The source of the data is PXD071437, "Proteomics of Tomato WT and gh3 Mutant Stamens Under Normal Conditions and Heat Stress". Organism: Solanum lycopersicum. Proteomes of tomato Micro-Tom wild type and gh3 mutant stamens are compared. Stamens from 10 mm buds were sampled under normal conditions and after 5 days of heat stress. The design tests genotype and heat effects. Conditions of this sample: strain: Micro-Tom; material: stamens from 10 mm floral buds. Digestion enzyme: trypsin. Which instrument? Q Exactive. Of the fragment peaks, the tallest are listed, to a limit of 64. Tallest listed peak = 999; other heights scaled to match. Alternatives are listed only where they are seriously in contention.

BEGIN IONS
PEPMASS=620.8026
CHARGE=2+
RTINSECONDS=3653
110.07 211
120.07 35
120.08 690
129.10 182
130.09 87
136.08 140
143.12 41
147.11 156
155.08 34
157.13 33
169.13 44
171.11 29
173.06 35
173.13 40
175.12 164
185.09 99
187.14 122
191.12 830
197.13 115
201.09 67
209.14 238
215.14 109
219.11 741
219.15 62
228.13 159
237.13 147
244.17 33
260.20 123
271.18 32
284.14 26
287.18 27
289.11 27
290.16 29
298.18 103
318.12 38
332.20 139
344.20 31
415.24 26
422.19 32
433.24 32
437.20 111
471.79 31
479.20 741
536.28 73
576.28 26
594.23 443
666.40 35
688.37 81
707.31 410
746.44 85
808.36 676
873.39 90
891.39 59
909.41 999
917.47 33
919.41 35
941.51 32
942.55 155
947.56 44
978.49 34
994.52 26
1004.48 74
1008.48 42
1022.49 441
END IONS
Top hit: AFLTTLDGSC[Carbamidomethyl]R - 0.99
Modified residues: carbamidomethylation on C10
Monoisotopic mass: 1239.5918 Da
Mass error: -0.9 ppm
Matched intensity: 68%
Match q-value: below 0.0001
Protein match: Porphobilinogen deaminase, chloroplastic (LOC101257684, A0A3Q7HGD7)
Ion assignments: F immonium = 120.08, int DG = 173.06, y1+ = 175.12, int LT-CO = 187.14, a2+ = 191.12, int LT-H2O = 197.13, int LT = 215.14, b2+ = 219.11, y2-NH3+ = 318.12, b3+ = 332.20, b4-H2O+ = 415.24, y3+ = 422.19, b4+ = 433.24, y4+ = 479.20, y10-H2O++ = 576.28, y5+ = 594.23, y6+ = 707.31, y7+ = 808.36, y8+ = 909.41, y9-H2O+ = 1004.48, y9+ = 1022.49